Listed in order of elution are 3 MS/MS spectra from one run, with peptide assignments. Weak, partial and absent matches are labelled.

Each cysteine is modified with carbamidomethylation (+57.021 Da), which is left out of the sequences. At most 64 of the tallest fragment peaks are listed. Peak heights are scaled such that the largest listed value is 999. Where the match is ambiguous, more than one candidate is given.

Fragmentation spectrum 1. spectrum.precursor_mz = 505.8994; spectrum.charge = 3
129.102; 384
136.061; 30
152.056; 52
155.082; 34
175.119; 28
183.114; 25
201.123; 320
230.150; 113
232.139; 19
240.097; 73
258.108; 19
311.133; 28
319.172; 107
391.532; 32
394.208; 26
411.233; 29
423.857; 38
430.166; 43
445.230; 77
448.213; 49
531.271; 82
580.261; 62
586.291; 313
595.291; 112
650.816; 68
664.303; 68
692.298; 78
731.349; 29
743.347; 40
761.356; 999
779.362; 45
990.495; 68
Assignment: VEQATKPS[+79.9663]FESGR (firm)
Error: -0.2 ppm
Labelled peaks:
- 175.12: y1
- 232.14: y2
- 319.17: y3
- 448.21: y4
- 595.29: y5
- 430.17: y7(2+)
- 580.26: y10(2+)
- 664.30: y6-H3PO4
- 761.36: y7-H3PO4
- 445.23: y8-H3PO4(2+)
- 990.50: y9-H3PO4
- 531.27: y10-H3PO4(2+)
- 201.12: a2
- 230.15: TK internal
- 240.10: EQ-H2O internal
- 258.11: EQ internal

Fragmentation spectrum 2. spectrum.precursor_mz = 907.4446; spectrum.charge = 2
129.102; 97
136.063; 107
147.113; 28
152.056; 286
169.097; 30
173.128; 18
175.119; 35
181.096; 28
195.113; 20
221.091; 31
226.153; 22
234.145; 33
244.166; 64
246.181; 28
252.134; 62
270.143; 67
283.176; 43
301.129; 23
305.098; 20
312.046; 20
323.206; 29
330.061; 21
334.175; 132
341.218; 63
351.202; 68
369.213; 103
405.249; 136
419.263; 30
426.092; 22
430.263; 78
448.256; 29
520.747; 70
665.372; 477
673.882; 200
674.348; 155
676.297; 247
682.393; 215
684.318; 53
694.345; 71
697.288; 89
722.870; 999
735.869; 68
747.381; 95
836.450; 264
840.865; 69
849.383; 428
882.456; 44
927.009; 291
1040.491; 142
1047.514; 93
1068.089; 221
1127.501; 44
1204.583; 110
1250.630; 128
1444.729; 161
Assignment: YGLIYHASLVGQTS[+79.9663]PK (fair); else YGLIYHASLVGQT[+79.9663]SPK (speculative)
Same sequence; the site is what is uncertain.
Labelled peaks (best match):
- 147.11: y1
- 244.17: y2
- 697.29: y6
- 1204.58: y11
- 684.32: y12(2+)
- 221.09: b2
- 334.18: b3
- 747.38: b6
- 129.10: y1-H2O
- 226.15: y2-H2O

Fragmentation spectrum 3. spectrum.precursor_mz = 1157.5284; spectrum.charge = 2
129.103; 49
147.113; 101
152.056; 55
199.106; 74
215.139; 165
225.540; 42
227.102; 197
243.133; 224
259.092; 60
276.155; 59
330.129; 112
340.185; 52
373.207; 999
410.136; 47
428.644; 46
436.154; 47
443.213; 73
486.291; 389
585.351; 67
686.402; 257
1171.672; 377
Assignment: IEEAMDGSET[+79.9663]PQLFTVLPEK (tentative); else IEEAMDGS[+79.9663]ETPQLFTVLPEK (tentative)
Same sequence; the site is what is uncertain.
Labelled peaks (best match):
- 147.11: y1
- 276.16: y2
- 373.21: y3
- 486.29: y4
- 686.40: y6
- 1171.67: y10
- 243.13: b2
- 443.21: b4
- 129.10: y1-H2O
- 215.14: a2
- 199.11: PE-CO internal
- 227.10: PE internal
- 259.09: EE internal
- 330.13: EEA internal
- 340.19: LPE internal

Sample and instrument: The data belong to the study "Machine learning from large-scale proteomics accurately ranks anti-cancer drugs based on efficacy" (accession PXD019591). The sample analysed here came from Homo sapiens. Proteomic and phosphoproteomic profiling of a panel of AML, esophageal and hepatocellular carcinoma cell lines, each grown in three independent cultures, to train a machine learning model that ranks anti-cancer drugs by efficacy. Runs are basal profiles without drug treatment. Conditions of this sample: material: cancer cell line. Protein cleavage by trypsin. Run on Q Exactive Plus.